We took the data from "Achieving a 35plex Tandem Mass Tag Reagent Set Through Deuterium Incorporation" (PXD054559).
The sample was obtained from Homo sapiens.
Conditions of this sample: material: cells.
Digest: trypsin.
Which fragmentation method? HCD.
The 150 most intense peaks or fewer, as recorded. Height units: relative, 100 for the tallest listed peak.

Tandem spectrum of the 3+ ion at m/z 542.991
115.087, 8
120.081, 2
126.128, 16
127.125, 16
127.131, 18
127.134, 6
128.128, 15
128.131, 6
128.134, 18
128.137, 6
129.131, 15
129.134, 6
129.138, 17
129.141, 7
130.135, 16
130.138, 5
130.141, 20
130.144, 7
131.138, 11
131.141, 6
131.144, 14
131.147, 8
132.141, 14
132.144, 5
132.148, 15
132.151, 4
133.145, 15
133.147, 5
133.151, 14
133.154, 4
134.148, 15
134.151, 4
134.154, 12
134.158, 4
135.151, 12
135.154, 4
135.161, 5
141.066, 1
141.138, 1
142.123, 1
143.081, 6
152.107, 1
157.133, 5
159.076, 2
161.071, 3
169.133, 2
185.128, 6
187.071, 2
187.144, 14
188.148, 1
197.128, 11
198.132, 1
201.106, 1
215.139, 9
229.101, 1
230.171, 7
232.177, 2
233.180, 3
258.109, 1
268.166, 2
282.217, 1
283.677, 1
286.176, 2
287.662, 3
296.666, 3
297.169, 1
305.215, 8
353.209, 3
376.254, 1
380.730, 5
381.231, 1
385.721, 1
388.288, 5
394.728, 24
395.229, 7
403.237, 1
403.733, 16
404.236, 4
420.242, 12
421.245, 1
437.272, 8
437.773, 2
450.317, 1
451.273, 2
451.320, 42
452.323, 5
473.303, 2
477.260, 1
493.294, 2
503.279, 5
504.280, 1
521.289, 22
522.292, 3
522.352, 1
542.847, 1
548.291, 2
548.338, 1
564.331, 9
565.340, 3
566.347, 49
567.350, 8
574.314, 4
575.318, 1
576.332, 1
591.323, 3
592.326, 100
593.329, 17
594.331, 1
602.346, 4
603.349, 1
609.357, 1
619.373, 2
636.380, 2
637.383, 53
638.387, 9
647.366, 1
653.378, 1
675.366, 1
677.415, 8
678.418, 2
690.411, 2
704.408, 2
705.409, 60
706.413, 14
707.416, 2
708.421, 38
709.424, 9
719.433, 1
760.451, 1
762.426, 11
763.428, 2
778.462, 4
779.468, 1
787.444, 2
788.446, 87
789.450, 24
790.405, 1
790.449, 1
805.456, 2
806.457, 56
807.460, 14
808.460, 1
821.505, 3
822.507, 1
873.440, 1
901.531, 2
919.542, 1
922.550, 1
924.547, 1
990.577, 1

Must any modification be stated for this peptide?
Yes, specifically a TMTpro tag on the N-terminus and a TMTpro tag on K10.

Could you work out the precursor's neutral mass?
1625.951 Da; that is (m/z − 1.00728) times 3.

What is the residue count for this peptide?
10 amino acid residues.

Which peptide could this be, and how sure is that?
[+304.2071]-DTALTIAADK[+304.2071] [0.99]

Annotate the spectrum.
115.087: internal AA-CO | 126.128: tag reporter | 127.125: tag reporter | 127.131: tag reporter | 127.134: tag reporter | 128.128: tag reporter | 128.131: tag reporter | 128.134: tag reporter | 128.137: tag reporter | 129.131: tag reporter | 129.134: tag reporter | 129.138: tag reporter | 129.141: tag reporter | 130.135: tag reporter | 130.138: tag reporter | 130.141: tag reporter | 130.144: tag reporter | 131.138: tag reporter | 131.141: tag reporter | 131.144: tag reporter | 131.147: tag reporter | 132.141: tag reporter | 132.144: tag reporter | 132.148: tag reporter | 132.151: tag reporter | 133.145: tag reporter | 133.147: tag reporter | 133.151: tag reporter | 133.154: tag reporter | 134.148: tag reporter | 134.151: tag reporter | 134.154: tag reporter | 134.158: tag reporter | 135.151: tag reporter | 135.154: tag reporter | 135.161: tag reporter | 143.081: internal AA | 157.133: internal AL-CO | 159.076: internal AD-CO | 185.128: internal AL | 187.071: internal AD | 187.144: internal LT-CO | 188.148: internal LT-CO isotope | 197.128: internal LT-H2O | 198.132: internal LT-H2O isotope | 215.139: internal LT | 258.109: internal AAD | 268.166: internal TAL-H2O | 283.677: y2++ | 286.176: internal TAL | 305.215: cleaved tag | 420.242: b1+ | 421.245: b1+ isotope | 451.320: y1+ | 452.323: y1+ isotope | 493.294: a2+ | 503.279: b2-H2O+ | 504.280: b2-H2O+ isotope | 521.289: b2+ | 522.292: b2+ isotope | 548.338: y2-H2O+ | 564.331: a3+ | 565.340: a3+ isotope | 566.347: y2+ | 567.350: y2+ isotope | 574.314: b3-H2O+ | 575.318: b3-H2O+ isotope | 592.326: b3+ | 593.329: b3+ isotope | 594.331: b3+ 2nd isotope | 619.373: y3-H2O+ | 637.383: y3+ | 638.387: y3+ isotope | 677.415: a4+ | 678.418: a4+ isotope | 690.411: y4-H2O+ | 705.409: b4+ | 706.413: b4+ isotope | 707.416: b4+ 2nd isotope | 708.421: y4+ | 709.424: y4+ isotope | 778.462: a5+ | 779.468: a5+ isotope | 788.446: b5-H2O+ | 789.450: b5-H2O+ isotope | 790.449: b5-H2O+ 2nd isotope | 806.457: b5+ | 807.460: b5+ isotope | 808.460: b5+ 2nd isotope | 821.505: y5+ | 822.507: y5+ isotope | 901.531: b6-H2O+ | 919.542: b6+ | 922.550: y6+ | 990.577: b7+

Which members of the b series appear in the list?
b1, b2, b3, b4, b5, b6 and b7.